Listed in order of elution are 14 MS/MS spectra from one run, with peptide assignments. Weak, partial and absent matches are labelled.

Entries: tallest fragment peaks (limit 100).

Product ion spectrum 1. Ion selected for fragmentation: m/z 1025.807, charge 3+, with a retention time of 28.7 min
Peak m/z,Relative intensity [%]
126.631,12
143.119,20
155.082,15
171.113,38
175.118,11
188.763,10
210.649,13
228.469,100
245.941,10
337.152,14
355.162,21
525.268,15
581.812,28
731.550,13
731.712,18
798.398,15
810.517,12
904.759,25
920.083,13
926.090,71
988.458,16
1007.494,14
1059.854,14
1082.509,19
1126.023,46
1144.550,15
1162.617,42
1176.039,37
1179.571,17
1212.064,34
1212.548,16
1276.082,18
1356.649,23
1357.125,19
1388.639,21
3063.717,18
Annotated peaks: 175.118 y1 +R; 798.398 y6; 1162.617 y10; 581.812 y10++; 1176.039 y22++; 1276.082 y24++ +EA; 1388.639 y27++ +PGA; 926.090 y27+++; 171.113 b2 +VA; 525.268 b6; 143.119 a2; 355.162 internal AEPG
Assignment: VAEPGAEATSSTGEESGSEHPPAVPM[+15.9949]HNKR, tentative
Neutral mass: 3074.399 Da

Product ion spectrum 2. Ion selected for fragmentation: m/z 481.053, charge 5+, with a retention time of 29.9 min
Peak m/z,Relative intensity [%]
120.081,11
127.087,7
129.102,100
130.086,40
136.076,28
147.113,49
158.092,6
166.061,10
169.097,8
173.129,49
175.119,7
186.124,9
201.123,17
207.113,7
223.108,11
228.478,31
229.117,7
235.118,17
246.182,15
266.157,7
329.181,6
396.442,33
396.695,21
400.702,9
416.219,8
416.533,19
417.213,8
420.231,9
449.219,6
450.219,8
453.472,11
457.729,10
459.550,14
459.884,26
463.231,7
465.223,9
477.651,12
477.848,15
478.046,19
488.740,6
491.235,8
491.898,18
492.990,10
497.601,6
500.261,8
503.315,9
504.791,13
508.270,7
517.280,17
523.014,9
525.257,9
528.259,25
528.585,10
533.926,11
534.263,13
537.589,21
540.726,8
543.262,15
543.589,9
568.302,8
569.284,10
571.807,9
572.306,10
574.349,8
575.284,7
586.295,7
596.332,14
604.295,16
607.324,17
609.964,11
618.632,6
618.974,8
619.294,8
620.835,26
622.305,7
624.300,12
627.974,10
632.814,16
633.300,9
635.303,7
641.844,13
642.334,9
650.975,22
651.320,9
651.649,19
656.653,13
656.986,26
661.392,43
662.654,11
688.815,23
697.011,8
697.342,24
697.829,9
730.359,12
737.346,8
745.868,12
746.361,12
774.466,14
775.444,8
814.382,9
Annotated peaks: 147.113 y1 +K; 246.182 y2 +V; 503.315 y5 +SVA; 574.349 y6 +A; 661.392 y7 +S; 774.466 y8 +I; 504.791 y10++ +PH; 618.632 y17+++; 186.124 b2 +KG; 632.814 b11++; 697.342 b12++ +E; 465.223 b12+++; 745.868 b13++ +P; 814.382 b14++ +H; 543.262 b14+++; 609.964 b16+++ +IS; 662.654 b18+++ +AS; 129.102 y1-H2O; 130.086 y1-NH3; 169.097 b2-NH3; 266.157 b5-NH3++; 624.300 b11-NH3++; 688.815 b12-NH3++; 737.346 b13-NH3++; 477.651 prec-NH3^5; 329.181 internal ASVA; 420.231 internal GKPH; 477.848 prec-NH3^5 iso1; 478.046 prec-NH3^5 iso2
Assignment: KGKPHGSRWDDEPHISASVAVK, firm
Modifications: none | Taxon: Homo sapiens | Neutral mass: 2400.229 Da

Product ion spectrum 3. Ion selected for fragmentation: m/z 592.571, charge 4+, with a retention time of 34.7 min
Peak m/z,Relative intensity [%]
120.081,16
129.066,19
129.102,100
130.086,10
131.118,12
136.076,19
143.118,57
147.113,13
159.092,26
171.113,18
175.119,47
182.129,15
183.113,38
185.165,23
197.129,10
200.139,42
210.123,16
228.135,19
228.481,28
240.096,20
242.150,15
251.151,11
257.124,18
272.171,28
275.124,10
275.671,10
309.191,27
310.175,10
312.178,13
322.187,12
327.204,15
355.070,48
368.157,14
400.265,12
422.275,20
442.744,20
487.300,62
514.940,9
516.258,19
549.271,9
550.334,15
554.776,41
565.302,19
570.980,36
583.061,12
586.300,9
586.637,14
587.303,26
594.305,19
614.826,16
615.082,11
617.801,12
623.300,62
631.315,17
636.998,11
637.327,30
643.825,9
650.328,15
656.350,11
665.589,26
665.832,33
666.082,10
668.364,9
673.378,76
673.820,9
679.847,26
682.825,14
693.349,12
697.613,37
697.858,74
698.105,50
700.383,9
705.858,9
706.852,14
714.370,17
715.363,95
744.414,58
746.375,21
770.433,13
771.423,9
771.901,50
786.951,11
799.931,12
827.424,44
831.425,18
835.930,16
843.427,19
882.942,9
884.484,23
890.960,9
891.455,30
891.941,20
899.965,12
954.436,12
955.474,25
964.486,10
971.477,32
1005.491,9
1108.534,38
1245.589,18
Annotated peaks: 175.119 y1 +R; 312.178 y2 +H; 587.303 y4 +FQ; 715.363 y5 +Q; 843.427 y6 +Q; 971.477 y7 +Q; 1108.534 y8 +H; 554.776 y8++; 1245.589 y9 +H; 623.300 y9++; 679.847 y10++ +I; 771.901 y12++ +IA; 514.940 y12+++; 835.930 y13++ +Q; 899.965 y14++ +Q; 228.135 b2 +QV; 327.204 b3 +V; 954.436 y7-NH3; 706.852 y11-NH3++; 827.424 y13-NH3++; 891.455 y14-NH3++; 955.474 y15-NH3++; 210.123 b2-H2O; 309.191 b3-H2O; 310.175 b3-NH3; 422.275 b4-H2O; 550.334 b5-H2O; 200.139 a2; 322.187 internal AIH; 120.081 Imm-F
Assignment: QVVIQQQIAIHHQQQFQHR as its M+1 isotope, good
Modifications: none | Neutral mass: 2366.255 Da (M+1 peak)
Another precursor seems to contribute: LGLKETQNM[+15.9949]AWSKPR (3+), giving 171.113 b2; 272.171 y2; 400.265 y3; 487.300 y4; 673.378 y5; 744.414 y6; 884.484 b8; 1005.491 y8

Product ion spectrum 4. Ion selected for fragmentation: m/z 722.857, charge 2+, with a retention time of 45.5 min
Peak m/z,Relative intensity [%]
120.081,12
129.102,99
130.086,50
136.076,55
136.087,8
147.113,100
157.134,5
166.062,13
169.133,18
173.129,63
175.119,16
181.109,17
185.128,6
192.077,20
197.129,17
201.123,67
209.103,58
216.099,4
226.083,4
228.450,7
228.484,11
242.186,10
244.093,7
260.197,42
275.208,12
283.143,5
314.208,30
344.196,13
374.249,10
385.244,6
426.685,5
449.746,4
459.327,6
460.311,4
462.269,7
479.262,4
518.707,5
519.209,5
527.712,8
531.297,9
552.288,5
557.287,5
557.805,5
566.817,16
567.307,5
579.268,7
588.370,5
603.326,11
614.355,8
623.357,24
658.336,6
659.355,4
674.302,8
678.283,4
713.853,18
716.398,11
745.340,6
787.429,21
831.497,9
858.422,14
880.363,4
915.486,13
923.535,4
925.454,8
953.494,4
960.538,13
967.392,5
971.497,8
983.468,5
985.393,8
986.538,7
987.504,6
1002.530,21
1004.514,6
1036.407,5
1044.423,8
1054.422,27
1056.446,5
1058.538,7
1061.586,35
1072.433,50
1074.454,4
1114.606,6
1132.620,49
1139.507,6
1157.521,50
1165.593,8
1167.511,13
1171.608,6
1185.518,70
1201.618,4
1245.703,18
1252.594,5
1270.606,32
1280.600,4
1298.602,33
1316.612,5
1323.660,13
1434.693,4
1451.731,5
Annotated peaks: 147.113 y1 +K; 260.197 y2 +L; 460.311 y4 +SL; 923.535 y8; 462.269 y8++; 1201.618 y10 +YD; 658.336 y11++ +N; 244.093 b2 +EN; 678.283 b5 +YDR; 985.393 b8 +GYS; 1072.433 b9 +S; 1185.518 b10 +L; 1298.602 b11 +L; 129.102 y1-H2O; 130.086 y1-NH3; 242.186 y2-H2O; 226.083 b2-H2O; 880.363 b7-H2O; 967.392 b8-H2O; 1054.422 b9-H2O; 527.712 b9-H2O++; 1167.511 b10-H2O; 1280.600 b11-H2O; 216.099 a2; 1157.521 a10; 1270.606 a11; 713.853 prec-H2O++; 314.208 internal SLL; 136.076 Imm-Y
Assignment: ENYDRGYSSLLK, firm
Modifications: none | Taxon: Homo sapiens | Neutral mass: 1443.699 Da

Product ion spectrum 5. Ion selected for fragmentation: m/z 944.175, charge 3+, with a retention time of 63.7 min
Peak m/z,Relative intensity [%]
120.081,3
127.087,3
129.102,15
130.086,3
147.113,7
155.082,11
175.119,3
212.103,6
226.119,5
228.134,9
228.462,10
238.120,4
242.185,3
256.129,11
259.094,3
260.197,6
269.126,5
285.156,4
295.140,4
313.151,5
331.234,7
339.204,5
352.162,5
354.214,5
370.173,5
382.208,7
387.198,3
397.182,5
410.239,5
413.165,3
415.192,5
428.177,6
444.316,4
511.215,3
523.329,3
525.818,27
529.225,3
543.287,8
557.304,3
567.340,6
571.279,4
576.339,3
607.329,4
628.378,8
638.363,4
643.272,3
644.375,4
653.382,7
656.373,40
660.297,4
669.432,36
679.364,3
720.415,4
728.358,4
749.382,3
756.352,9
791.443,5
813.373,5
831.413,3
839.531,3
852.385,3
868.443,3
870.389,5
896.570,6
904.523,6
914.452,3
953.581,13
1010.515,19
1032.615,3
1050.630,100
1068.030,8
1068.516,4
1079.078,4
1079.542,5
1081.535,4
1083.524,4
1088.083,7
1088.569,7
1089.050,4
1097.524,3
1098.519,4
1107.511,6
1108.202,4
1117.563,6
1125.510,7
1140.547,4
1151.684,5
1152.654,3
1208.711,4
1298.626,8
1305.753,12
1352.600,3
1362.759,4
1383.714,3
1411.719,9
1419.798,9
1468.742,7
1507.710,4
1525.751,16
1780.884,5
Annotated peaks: 147.113 y1 +K; 260.197 y2 +L; 331.234 y3 +A; 444.316 y4 +L; 669.432 y6 +PQ; 839.531 y8 +GL; 896.570 y9 +G; 953.581 y10 +G; 1050.630 y11 +P; 525.818 y11++; 1151.684 y12 +T; 576.339 y12++; 1208.711 y13 +G; 1305.753 y14 +P; 653.382 y14++; 1362.759 y15 +G; 1419.798 y16 +G; 1088.083 y25++; 242.185 b2 +LK; 557.304 b7; 656.373 b8 +V; 1083.524 b13; 1298.626 b16 +TGG; 1411.719 b17 +L; 1468.742 b18 +G; 1525.751 b19 +G; 1780.884 b22 +PGT; 1081.535 b27++; 129.102 y1-H2O; 130.086 y1-NH3; 567.340 y12-H2O++; 644.375 y14-H2O++; 1079.078 y25-H2O++; 1079.542 y25-NH3++; 638.363 b8-H2O; 831.413 b21-H2O++; 628.378 a8; 1383.714 a17; 127.087 internal PG-CO; 155.082 internal PG; 212.103 internal PGG; 226.119 internal PQ; 228.134 internal GGL; 238.120 internal PGT-H2O; 256.129 internal PGT; 269.126 internal GGPG; 285.156 internal GGLG; 313.151 internal GPGT; 339.204 internal LPQ; 382.208 internal PGGGL; 410.239 internal PQLA; 428.177 internal PGGSE; 529.225 internal PGGSET
Assignment: LKGSGGGVPGGSETGGLGGPGTPGGGLPQLALK, firm
Modifications: none | Taxon: Homo sapiens | Neutral mass: 2829.503 Da

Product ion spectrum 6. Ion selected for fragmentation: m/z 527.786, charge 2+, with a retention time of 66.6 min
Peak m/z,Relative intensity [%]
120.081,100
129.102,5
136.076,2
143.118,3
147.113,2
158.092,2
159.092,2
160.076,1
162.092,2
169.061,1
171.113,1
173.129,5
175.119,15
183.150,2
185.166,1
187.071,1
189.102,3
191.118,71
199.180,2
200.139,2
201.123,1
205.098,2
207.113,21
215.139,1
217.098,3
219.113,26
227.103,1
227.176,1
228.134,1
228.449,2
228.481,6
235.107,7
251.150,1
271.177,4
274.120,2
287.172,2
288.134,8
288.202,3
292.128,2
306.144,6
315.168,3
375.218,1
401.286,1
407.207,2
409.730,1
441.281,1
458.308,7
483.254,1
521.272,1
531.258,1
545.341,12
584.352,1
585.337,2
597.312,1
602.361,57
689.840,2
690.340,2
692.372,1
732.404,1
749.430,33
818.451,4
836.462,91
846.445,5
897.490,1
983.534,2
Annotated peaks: 175.119 y1 +R; 288.202 y2 +I; 401.286 y3 +L; 458.308 y4 +G; 545.341 y5 +S; 602.361 y6 +G; 749.430 y7 +F; 375.218 y7++; 836.462 y8 +S; 983.534 y9 +F; 219.113 b2 +AF; 306.144 b3 +S; 158.092 y1-NH3; 271.177 y2-NH3; 441.281 y4-NH3; 584.352 y6-H2O; 585.337 y6-NH3; 732.404 y7-NH3; 818.451 y8-H2O; 409.730 y8-H2O++; 288.134 b3-H2O; 191.118 a2; 143.118 internal GL-CO; 171.113 internal GL; 199.180 internal LI-CO; 205.098 internal FG; 207.113 internal FS-CO; 217.098 internal FS-H2O; 227.176 internal LI; 235.107 internal FS; 274.120 internal SFG-H2O; 292.128 internal SFG; 315.168 internal GSGL; 120.081 Imm-F
Assignment: AFSFGSGLIR, firm
Modifications: none | Taxon: Homo sapiens | Neutral mass: 1053.557 Da

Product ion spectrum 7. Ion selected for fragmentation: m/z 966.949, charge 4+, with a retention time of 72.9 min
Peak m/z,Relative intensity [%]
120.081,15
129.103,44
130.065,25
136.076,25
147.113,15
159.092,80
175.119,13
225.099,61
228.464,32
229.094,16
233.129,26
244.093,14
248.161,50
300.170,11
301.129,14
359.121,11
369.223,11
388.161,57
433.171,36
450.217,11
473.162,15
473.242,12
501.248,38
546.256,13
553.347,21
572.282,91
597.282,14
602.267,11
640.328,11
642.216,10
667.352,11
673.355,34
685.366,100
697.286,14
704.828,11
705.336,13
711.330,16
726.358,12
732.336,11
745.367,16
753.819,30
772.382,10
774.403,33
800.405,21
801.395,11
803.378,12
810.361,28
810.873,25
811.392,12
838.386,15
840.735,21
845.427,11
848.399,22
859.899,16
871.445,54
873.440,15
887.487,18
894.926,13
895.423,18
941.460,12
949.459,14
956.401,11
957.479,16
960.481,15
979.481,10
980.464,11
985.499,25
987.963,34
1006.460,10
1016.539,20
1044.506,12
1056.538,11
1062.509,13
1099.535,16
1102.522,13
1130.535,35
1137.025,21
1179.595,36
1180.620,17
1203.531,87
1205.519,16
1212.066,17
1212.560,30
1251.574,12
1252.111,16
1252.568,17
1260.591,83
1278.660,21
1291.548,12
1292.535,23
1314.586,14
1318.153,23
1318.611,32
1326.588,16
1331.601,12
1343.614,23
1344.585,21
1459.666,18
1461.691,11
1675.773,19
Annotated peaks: 147.113 y1 +K; 602.267 y5; 957.479 y8 +NQL; 894.926 y15++; 1102.522 b9; 1675.773 b14; 129.103 y1-H2O; 120.081 Imm-F; 136.076 Imm-Y; 159.092 Imm-W; 895.423 y15++ iso1
Assignment: AMVFLEYFTSNSWVWNTENVNMLMNQLNPEDK, tentative
Neutral mass: 3863.767 Da

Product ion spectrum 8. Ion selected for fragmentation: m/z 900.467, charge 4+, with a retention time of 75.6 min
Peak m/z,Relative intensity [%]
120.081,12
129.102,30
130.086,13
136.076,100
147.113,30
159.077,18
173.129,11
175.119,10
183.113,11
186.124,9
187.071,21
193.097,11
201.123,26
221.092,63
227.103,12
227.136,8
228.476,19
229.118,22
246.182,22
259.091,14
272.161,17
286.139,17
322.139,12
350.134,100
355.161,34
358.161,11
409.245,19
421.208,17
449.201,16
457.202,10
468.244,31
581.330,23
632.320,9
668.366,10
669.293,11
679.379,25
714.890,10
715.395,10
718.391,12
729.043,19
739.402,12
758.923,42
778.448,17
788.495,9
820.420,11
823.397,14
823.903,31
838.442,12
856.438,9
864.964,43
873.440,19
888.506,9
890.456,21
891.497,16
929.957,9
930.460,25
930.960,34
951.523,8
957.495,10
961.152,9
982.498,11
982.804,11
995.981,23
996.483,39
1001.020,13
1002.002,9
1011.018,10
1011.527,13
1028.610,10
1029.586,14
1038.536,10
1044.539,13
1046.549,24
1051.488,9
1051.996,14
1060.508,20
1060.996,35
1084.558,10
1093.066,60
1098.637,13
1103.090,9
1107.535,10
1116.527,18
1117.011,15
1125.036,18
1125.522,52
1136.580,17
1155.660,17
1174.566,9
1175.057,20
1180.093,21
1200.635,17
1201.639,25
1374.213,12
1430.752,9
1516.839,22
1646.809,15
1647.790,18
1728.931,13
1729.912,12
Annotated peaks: 147.113 y1 +K; 788.495 y7; 1516.839 y14; 758.923 y14++; 1728.931 y16 +PD; 864.964 y16++; 957.495 y18++ +NA; 1001.020 y19++ +S; 1044.539 y20++ +S; 1093.066 y21++ +P; 729.043 y21+++; 1136.580 y22++ +S; 1180.093 y23++ +S; 1374.213 y27++; 1430.752 y28++ +I; 159.077 b2 +SA; 272.161 b3 +I; 739.402 b7; 129.102 y1-H2O; 130.086 y1-NH3; 856.438 y16-NH3++; 1084.558 y21-NH3++; 355.161 internal PEQ; 457.202 internal PSSNA; 468.244 internal IPEQ; 581.330 internal PEQII; 668.366 internal PEQIIS
Assignment: SAIPEQIISSTLSSPSSNAPDPCAKETVLSALKEK, good
Modifications: none | Neutral mass: 3597.839 Da

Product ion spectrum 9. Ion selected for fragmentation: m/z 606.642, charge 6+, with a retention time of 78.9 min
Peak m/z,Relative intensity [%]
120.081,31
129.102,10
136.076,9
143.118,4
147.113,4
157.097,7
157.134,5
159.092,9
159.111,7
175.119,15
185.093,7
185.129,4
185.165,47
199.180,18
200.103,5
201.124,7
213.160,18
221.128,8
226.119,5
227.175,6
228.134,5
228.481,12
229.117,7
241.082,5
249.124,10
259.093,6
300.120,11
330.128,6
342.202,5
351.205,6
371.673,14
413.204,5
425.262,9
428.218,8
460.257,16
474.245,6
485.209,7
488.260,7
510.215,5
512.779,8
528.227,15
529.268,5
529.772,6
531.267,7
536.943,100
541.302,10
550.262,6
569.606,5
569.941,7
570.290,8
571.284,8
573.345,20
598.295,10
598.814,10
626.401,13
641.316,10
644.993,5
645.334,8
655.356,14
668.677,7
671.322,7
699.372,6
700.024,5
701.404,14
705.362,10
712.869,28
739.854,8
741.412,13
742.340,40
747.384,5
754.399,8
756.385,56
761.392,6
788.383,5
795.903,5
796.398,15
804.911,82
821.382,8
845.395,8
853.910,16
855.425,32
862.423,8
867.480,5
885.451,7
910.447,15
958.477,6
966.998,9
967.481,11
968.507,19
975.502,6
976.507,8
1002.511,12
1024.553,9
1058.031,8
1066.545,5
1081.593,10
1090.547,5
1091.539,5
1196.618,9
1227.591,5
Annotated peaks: 175.119 y1 +R; 425.262 y3 +HL; 862.423 y7; 975.502 y8 +L; 488.260 y8++; 1090.547 y9 +D; 1227.591 y10 +H; 671.322 y11++ +N; 739.854 y12++ +H; 796.398 y13++ +L; 531.267 y13+++; 853.910 y14++ +D; 569.606 y14+++; 910.447 y15++ +I; 966.998 y16++ +L; 644.993 y16+++; 1002.511 y17++ +A; 668.677 y17+++; 1066.545 y18++ +Q; 460.257 b4; 573.345 b5 +I; 701.404 b6 +Q; 351.205 b6++; 976.507 b9 +MGS; 788.383 y6-NH3; 845.395 y7-NH3; 1058.031 y18-NH3++; 342.202 b6-H2O++; 958.477 b9-H2O; 529.772 b10-NH3++; 330.128 internal EEA; 569.941 y14+++ iso1
Assignment: KM[+15.9949]ALIQMGSVEEAVQALIDLHNHDLGENHHLR, firm
Modifications: oxidation on M2 | Taxon: Homo sapiens | Neutral mass: 3633.808 Da

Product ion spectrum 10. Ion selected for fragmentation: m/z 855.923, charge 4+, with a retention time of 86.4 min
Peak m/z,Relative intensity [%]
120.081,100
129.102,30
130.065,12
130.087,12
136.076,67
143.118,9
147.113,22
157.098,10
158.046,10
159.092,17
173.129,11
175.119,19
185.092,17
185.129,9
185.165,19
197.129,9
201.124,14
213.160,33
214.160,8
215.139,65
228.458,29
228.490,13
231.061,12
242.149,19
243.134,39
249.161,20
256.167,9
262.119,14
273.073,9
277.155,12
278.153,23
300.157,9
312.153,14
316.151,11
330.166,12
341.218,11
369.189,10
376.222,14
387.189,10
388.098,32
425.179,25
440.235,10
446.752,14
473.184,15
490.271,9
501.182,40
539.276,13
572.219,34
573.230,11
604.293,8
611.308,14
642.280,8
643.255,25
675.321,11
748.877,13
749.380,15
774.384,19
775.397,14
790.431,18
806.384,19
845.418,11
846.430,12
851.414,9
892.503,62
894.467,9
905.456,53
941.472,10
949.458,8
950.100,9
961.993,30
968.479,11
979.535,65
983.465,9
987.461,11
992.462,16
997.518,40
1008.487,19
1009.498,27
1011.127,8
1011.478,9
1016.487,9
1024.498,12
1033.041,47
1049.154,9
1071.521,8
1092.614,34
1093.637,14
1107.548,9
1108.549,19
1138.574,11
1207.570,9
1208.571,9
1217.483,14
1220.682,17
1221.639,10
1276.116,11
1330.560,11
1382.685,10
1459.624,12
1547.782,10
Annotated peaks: 175.119 y1 +R; 440.235 y4 +AHG; 892.503 y8; 446.752 y8++; 979.535 y9 +S; 490.271 y9++; 1092.614 y10 +I; 1220.682 y11 +Q; 775.397 y20+++; 243.134 b2 +LE; 330.166 b3 +S; 968.479 b9; 312.153 b3-H2O; 611.308 b6-H2O; 1208.571 b11-H2O; 215.139 a2; 851.414 prec-H2O++++; 300.157 internal LDA; 316.151 internal SLD; 387.189 internal EEK; 159.092 Imm-W
Assignment: LESLDALEPEEKAEDCWELQISPELLAHGR, good
Modifications: none | Taxon: Homo sapiens | Neutral mass: 3419.663 Da

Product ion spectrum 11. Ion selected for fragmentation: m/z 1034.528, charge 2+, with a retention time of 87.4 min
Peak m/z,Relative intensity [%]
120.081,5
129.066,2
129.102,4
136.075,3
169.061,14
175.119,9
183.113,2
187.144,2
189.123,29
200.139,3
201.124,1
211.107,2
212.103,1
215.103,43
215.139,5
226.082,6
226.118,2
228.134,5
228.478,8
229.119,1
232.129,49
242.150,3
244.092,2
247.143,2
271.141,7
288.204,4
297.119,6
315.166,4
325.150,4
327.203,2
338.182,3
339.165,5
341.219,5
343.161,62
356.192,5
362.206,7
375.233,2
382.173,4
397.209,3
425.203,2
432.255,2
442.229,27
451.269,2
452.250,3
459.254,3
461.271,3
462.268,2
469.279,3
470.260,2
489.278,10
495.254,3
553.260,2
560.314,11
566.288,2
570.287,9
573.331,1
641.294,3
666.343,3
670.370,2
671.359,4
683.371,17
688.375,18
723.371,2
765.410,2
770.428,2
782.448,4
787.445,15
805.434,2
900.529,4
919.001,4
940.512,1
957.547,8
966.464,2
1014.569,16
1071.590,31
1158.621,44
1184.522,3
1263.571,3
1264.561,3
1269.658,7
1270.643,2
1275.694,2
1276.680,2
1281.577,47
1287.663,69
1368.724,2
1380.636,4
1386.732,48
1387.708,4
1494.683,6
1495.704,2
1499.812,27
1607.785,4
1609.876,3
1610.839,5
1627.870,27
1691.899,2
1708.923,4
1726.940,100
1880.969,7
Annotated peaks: 175.119 y1 +R; 375.233 y3 +LS; 462.268 y4 +S; 1184.522 y10; 1281.577 y11 +P; 641.294 y11++; 1380.636 y12 +V; 1494.683 y13 +N; 1607.785 y14 +L; 215.139 b2 +TL; 362.206 b3 +F; 461.271 b4 +V; 1263.571 y11-H2O; 1264.561 y11-NH3; 187.144 a2; 120.081 Imm-F; 136.075 Imm-Y
Assignment: TLFVLNVPPYCTEESLSR, good
Modifications: none | Taxon: Homo sapiens | Neutral mass: 2067.041 Da

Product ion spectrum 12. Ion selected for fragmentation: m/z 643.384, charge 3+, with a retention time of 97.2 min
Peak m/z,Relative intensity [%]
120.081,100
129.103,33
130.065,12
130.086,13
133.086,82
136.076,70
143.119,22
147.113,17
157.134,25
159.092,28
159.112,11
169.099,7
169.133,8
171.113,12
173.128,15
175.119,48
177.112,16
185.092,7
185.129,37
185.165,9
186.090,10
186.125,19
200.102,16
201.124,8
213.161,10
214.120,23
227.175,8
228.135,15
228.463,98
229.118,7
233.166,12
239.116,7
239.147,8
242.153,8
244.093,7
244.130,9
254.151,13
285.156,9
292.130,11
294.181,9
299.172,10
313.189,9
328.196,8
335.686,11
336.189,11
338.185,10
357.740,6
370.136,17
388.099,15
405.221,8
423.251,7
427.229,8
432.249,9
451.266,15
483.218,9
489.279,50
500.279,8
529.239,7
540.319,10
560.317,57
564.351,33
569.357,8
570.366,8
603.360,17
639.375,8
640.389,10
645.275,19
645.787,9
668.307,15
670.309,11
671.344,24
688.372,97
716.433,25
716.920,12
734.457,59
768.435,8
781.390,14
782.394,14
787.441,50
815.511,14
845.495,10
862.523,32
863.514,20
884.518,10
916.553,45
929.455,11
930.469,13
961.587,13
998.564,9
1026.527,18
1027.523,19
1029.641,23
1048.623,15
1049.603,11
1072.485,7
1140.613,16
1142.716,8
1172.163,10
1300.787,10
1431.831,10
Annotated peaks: 175.119 y1 +R; 603.360 y5; 716.433 y6 +L; 815.511 y7 +V; 916.553 y8 +T; 1029.641 y9 +L; 1142.716 y10 +L; 1300.787 y12 +GT; 1431.831 y13 +M; 185.129 b2 +LA; 863.514 y16-H2O++; 157.134 a2
Assignment: LAVNVMGTLLTVLTQAKR, good
Modifications: none | Taxon: Homo sapiens | Neutral mass: 1927.130 Da

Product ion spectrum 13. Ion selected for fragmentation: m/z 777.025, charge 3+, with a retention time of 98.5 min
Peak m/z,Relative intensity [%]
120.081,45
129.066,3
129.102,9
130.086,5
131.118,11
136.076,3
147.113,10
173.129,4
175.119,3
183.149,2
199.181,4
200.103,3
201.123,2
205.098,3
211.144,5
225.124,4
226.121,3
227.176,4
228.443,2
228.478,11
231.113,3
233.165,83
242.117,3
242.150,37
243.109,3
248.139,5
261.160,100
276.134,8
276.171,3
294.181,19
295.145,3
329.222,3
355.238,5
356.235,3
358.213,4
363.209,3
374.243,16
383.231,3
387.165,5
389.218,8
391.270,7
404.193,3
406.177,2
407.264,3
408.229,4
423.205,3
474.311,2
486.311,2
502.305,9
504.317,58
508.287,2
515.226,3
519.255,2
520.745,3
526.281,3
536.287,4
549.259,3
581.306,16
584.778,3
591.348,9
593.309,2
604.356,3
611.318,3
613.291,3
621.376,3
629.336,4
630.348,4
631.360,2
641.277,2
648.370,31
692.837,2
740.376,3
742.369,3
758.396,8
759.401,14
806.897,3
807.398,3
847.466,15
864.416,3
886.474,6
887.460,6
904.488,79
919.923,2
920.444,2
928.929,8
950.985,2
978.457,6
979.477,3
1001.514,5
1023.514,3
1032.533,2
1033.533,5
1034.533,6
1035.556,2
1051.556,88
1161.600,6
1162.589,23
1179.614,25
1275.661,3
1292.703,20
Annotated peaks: 175.119 y1 +R; 692.837 y11++; 742.369 y12++ +V; 806.897 y13++ +E; 864.416 y14++ +D; 928.929 y15++ +E; 978.457 y16++ +V; 919.923 y15-H2O++; 120.081 Imm-F; 807.398 y13++ iso1
Assignment: MNQVEDEVFEEFCREIGVR, good
Modifications: none | Taxon: Homo sapiens | Neutral mass: 2328.053 Da

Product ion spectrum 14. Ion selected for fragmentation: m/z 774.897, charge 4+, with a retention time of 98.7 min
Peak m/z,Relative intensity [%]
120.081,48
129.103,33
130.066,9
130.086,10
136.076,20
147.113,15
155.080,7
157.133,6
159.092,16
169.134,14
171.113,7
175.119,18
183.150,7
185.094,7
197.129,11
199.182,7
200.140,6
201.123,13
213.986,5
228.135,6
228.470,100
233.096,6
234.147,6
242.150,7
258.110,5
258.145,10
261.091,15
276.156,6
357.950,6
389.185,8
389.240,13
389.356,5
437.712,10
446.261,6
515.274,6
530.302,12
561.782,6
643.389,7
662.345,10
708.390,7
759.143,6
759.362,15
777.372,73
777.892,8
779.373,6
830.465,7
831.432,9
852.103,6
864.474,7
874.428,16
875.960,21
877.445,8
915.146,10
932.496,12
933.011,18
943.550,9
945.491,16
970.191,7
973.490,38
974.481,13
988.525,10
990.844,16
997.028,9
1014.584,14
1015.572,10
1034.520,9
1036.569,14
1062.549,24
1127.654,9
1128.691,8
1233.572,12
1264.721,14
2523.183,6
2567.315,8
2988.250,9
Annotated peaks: 147.113 y1 +K; 276.156 y2 +E; 389.240 y3 +L; 830.465 y7; 943.550 y8 +I; 1014.584 y9 +A; 1127.654 y10 +L; 1264.721 y11 +H; 875.960 y15++; 932.496 y16++ +I; 997.028 y17++ +E; 1062.549 y18++ +M; 515.274 b4; 258.145 b4++; 662.345 b5 +F; 777.372 b6 +D; 389.185 b6++; 874.428 b7 +P; 437.712 b7++; 973.490 b8 +V; 1233.572 b10 +ME; 129.103 y1-H2O; 130.086 y1-NH3; 130.066 y2-NH3++; 988.525 y17-NH3++; 759.362 b6-H2O; 169.134 internal PV-CO; 171.113 internal IG; 197.129 internal PV; 233.096 internal ME-CO; 242.150 internal IQ; 258.110 internal QE; 261.091 internal ME; 120.081 Imm-F; 159.092 Imm-W
Assignment: IRNMFDPVMEIGDQWHLAIQEAILEK, firm
Modifications: none | Taxon: Homo sapiens | Neutral mass: 3095.559 Da

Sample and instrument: Sample: Homo sapiens. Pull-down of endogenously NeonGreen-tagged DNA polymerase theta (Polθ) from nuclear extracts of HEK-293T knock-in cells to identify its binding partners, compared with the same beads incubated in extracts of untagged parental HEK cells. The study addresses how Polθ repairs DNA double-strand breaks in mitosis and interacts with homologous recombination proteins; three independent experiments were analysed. Conditions of this sample: strain: HEK-293T; material: nuclear extract; extract: mNeonGreen-Trap immunoprecipitation. Peptides were generated by digestion with trypsin. Fragmentation by HCD; spectra measured on Orbitrap Exploris 480.